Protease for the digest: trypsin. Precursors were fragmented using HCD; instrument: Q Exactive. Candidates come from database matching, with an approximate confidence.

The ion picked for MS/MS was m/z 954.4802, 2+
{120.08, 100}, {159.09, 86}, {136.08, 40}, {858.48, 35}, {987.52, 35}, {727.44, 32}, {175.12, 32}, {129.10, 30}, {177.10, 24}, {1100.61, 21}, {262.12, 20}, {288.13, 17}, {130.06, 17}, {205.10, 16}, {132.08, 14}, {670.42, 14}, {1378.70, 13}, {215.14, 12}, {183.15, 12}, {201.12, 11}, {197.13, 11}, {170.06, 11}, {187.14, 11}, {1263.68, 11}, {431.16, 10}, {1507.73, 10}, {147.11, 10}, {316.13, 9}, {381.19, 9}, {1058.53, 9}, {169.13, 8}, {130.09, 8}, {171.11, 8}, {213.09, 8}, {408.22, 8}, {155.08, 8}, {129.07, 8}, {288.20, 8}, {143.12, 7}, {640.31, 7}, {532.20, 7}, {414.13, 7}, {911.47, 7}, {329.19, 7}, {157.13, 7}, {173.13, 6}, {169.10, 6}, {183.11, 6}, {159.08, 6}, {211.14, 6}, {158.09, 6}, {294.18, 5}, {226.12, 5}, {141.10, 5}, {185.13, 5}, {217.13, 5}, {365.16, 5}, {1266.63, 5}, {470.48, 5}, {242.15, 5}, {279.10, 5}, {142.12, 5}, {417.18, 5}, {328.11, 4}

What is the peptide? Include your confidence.
ITWEDYLEMGPLTALR (99%)

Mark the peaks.
immonium Y 136.08
internal GP 155.08
internal AL-CO 157.13
y1-NH3 158.09
immonium W 159.09
y1 175.12
internal PL-CO 183.15
internal AL 185.13
a2 187.14
b2-H2O 197.13
internal PL 211.14
b2 215.14
internal DY 279.10
internal TW 288.13
y2 288.20
internal WE 316.13
internal TWE 417.18
internal WED 431.16
internal TWED 532.20
y6 670.42
y7 727.44
y8 858.48
y9 987.52
y10 1100.61
y11 1263.68
y12 1378.70
y13 1507.73

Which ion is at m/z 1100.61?
m/z 1100.61 is assigned as y10, that is, the last 10 residues (LEMGPLTALR), charge 1+.

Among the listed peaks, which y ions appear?
y1, y2, y6, y7, y8, y9, y10, y11, y12 and y13.